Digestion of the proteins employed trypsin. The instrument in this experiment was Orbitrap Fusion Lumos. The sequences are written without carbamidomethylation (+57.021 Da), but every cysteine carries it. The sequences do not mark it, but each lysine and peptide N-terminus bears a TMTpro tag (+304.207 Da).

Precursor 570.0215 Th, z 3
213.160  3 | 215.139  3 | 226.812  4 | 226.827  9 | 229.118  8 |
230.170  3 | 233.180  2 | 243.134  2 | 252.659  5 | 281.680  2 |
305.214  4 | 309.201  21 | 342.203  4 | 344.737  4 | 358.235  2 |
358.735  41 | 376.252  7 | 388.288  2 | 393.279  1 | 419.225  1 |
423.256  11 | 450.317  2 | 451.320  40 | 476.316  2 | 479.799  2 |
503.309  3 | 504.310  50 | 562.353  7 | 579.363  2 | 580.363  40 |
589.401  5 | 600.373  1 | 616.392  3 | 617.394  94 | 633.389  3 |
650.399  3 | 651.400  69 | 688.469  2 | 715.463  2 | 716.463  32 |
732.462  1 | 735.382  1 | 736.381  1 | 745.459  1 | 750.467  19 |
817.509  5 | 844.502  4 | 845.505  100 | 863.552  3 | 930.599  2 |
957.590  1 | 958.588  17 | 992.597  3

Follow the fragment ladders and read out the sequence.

In neutral form, the 3+ precursor at m/z 570.0215 has a mass of 1707.043 Da.

With water plus a proton (19.018) as the starting point, the y ladder from the C-terminus reads:
y1 451.320: +432.302 = K(+304.21)
y2 580.363: +129.043 = E
y3 651.400: +71.037 = A
y4 750.467: +99.067 = V
y5 863.552: +113.085 = L/I
y6 992.597: +129.045 = E
From the last y ion to the intact peptide (MH+): 715.45 = unidentified residues

b series, N-terminal residue first, counted from a proton (1.007):
b1 376.252: +375.245 = A with the terminal +304.21
b2 504.310: +128.058 = Q
b3 617.394: +113.084 = L/I
b4 716.463: +99.069 = V
b5 845.505: +129.042 = E
b6 958.588: +113.083 = L/I

AQLVELVAEK, calculated mass 1707.043 Da, is the peptide that was matched. The masses do not tell L from I, so that choice is not read from the ladders.

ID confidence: 99%
Fragment ions: 213.160 -> internal LV | 215.139 -> internal EL-CO | 229.118 -> internal VE | 243.134 -> internal EL | 281.680 -> y(2)-H2O++ | 305.214 -> cleaved tag | 342.203 -> internal LVE | 376.252 -> b(1) | 451.320 -> y(1) | 476.316 -> a(2) | 504.310 -> b(2) | 562.353 -> y(2)-H2O | 580.363 -> y(2) | 589.401 -> a(3) | 600.373 -> b(3)-NH3 | 617.394 -> b(3) | 633.389 -> y(3)-H2O | 651.400 -> y(3) | 688.469 -> a(4) | 716.463 -> b(4) | 732.462 -> y(4)-H2O | 750.467 -> y(4) | 817.509 -> a(5) | 845.505 -> b(5) | 863.552 -> y(5) | 930.599 -> a(6) | 958.588 -> b(6) | 992.597 -> y(6)